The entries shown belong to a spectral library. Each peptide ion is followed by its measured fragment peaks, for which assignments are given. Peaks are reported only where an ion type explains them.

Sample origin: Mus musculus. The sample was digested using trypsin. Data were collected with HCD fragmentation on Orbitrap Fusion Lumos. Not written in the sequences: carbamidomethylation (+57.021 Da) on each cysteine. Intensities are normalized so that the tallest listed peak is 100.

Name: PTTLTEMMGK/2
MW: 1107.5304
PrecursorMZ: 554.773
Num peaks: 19
129.102 27 y1-H2O
130.087 11 y1-NH3
147.113 18 y1
171.113 67 a2
181.098 23 b2-H2O
186.124 18 y2-H2O
199.108 33 b2
204.135 40 y2
282.146 31 b3-H2O
300.157 16 b3
335.176 42 y3
362.140 18 int(TEM)
466.218 37 y4
595.265 30 y5
696.308 68 y6
809.393 42 y7
910.438 100 y8
993.474 13 y9-H2O
1011.485 89 y9
Estimated probability: 0.99